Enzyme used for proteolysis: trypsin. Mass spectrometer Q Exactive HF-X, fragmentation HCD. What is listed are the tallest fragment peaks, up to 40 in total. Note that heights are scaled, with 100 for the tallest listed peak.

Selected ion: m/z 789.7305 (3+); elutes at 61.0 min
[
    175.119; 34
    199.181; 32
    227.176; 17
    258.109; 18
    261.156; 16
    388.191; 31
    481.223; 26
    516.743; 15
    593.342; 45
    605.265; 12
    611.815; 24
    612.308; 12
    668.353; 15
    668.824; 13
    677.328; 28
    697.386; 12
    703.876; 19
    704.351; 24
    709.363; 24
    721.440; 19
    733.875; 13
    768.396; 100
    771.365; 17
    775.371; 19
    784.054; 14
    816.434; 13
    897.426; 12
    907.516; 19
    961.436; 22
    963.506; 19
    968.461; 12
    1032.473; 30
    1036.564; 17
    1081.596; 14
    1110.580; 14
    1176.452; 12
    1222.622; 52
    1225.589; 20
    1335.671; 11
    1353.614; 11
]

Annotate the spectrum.
- y1, 175.119
- y5, 593.342
- y6, 721.440
- y7, 907.516
- y8, 1036.564
- y10, 1222.622
- y10++, 611.815
- y11++, 668.353
- y12++, 703.876
- b5, 605.265
- b7, 775.371
- b7++, 388.191
- b9, 961.436
- b9++, 481.223
- b10, 1032.473
- b10++, 516.743
- parent-CH4SO+++, 768.396
- parent-NH3+++, 784.054
- int AAD, 258.109

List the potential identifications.
- RM(ox)ATEVAADALGEEWKGYVVR - almost certain

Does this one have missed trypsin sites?
Cleavage did not occur after R1 and K16; the total is 2.

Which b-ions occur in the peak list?
b5, b7, b9 and b10.